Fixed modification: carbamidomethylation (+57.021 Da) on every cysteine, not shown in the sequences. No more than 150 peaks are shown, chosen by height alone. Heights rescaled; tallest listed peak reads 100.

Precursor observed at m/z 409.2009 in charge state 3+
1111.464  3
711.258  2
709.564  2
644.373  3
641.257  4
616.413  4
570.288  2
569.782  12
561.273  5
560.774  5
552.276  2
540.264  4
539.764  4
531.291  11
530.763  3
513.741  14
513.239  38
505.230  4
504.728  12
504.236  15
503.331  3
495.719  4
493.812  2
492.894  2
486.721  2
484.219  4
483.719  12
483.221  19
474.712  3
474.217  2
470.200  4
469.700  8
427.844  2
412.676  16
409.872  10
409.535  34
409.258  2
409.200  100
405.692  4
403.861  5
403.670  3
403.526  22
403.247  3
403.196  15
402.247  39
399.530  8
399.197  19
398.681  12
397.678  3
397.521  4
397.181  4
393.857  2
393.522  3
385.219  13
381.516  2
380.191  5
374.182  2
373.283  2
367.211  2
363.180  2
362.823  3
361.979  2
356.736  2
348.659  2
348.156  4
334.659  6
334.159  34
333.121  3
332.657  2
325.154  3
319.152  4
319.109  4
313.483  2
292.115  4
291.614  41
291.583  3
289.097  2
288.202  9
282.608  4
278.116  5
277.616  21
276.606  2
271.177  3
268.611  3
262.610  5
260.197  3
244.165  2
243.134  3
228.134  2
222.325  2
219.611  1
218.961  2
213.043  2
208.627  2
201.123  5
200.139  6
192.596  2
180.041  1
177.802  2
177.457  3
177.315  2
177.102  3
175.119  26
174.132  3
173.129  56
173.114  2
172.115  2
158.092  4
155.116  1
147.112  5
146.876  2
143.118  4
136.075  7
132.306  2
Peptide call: not identified

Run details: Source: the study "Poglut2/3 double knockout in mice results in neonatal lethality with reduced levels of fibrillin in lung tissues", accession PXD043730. Material from Mus musculus was analysed. The protease used was trypsin. Recorded with HCD fragmentation (instrument: Q Exactive).